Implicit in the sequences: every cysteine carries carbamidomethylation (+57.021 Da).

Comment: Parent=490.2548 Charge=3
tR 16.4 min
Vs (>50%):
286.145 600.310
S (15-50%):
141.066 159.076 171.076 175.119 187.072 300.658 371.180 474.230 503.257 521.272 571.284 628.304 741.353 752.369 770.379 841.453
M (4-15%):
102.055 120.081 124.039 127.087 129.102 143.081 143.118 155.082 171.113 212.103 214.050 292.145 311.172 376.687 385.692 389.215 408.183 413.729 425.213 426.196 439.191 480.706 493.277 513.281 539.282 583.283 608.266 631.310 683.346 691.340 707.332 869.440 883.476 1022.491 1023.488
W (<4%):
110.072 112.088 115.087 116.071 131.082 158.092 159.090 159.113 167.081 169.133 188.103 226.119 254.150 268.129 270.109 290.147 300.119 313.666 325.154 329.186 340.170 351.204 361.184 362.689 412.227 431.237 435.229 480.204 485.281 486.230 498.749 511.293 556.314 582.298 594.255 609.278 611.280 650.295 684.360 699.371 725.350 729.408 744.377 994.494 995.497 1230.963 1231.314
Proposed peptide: GLRGEP[Oxidation]GSVPNVDR
Chance of being right: 90%
Alternative assignments: none in contention
Precursor mass error: -0.3 ppm | Backbone bonds with an ion: 10 of 13 | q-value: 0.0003 | Protein: Collagen alpha-1(VII) chain (COL7A1, Q02388) | Protein positions: 1931-1944 | Protein's organism: Homo sapiens | Neutral mass: 1467.743 Da
Peak assignments:
mz,ion
175.119,y1
290.147,y2
389.215,y3
503.257,y4
600.310,y5
300.658,y5(2+)
699.371,y6
171.113,b2
513.281,b5
313.666,b6(2+)
683.346,b7
770.379,b8
385.692,b8(2+)
869.440,b9
435.229,b9(2+)
158.092,y1-17
486.230,y4-17
582.298,y5-18
583.283,y5-17
292.145,y5-17(2+)
752.369,b8-18
376.687,b8-18(2+)
143.118,a2
485.281,a5
841.453,a9
300.119,internal GEP[Oxidation]
311.172,internal VPN
426.196,internal PNVD
102.055,imm E
112.088,imm R-17

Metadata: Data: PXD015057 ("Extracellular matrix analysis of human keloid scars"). Biological source: Homo sapiens. Recorded for this sample: material: dermis (de-epithelialized skin); extract: 4 M guanidine hydrochloride (integral ECM fraction). Digestion: trypsin. MS/MS acquired on Q Exactive.